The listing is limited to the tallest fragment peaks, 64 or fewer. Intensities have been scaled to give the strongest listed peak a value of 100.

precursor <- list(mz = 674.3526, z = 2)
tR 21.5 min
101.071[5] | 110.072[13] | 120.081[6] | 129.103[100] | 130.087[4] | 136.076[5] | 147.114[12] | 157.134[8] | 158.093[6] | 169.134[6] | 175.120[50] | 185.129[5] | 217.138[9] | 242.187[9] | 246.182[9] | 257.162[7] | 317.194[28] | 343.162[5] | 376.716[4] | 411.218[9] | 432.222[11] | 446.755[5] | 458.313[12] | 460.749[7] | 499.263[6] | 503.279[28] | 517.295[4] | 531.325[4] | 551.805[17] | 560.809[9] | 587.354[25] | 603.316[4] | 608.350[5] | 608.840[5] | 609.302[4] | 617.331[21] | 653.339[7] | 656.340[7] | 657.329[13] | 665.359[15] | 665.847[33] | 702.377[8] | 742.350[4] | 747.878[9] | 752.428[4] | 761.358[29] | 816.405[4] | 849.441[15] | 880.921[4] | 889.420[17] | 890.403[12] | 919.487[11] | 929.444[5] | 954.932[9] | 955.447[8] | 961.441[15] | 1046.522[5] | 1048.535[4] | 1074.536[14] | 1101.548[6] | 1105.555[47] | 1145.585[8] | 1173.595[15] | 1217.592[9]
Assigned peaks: y1 175.120; precursor-NH3++ 665.847; b7 761.358; y8++ 503.279; y5 587.354; b11 1173.595; b9 961.441; y7 849.441; y4 458.313; b8 890.403; y11-NH3 1217.592; y6 702.377; y2-NH3 257.162; b5 499.263; Imm-F 120.081; y1-NH3 158.093; b4 343.162; y11-NH3++ 609.302
Best match: LGGDRFDEAIVR
Certainty: 90%
Chemical formula: C58H94N18O19 | Precursor error: -2.7 ppm | Explained intensity: 35% | Measured neutral mass: 1346.691 Da

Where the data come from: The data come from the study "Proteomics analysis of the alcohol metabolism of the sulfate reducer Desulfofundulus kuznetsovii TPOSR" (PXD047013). The specimen is from Desulfofundulus sp. TPOSR. Recorded for this sample: strain: TPOSR (DSM 110707); genome: GCF_011393055.1; material: cells; treatment: lactate (20 mM) as electron donor; time: mid-exponential phase. Cleaved with trypsin. Mass spectrometer Orbitrap Exploris 480, fragmentation HCD.